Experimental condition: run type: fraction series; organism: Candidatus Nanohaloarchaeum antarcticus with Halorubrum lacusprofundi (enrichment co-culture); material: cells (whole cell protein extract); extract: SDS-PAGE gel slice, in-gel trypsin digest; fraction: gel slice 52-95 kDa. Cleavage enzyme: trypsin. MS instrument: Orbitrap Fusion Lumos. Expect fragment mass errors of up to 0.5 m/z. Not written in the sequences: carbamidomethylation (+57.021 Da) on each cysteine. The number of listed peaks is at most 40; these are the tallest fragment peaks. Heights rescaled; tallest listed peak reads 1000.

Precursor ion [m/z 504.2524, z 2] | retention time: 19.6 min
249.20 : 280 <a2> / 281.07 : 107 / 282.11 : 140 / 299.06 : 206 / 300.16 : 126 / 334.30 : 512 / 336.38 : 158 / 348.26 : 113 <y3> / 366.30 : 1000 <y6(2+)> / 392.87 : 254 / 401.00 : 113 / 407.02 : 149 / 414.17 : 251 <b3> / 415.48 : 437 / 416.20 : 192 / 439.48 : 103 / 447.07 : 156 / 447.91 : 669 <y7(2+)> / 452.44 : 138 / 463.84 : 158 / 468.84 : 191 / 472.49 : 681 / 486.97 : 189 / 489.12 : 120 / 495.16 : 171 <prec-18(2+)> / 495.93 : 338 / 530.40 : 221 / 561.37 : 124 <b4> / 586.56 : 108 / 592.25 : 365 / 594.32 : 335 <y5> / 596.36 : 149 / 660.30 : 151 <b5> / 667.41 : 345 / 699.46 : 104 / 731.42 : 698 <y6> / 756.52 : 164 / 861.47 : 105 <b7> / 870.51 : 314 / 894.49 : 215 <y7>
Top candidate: LYHM(ox)VSNK
Certainty: 99%
Elemental formula: C44H70N12O13S
Cleavages seen: 6 of 7
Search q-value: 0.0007
Stretches of unproven order: S6-N7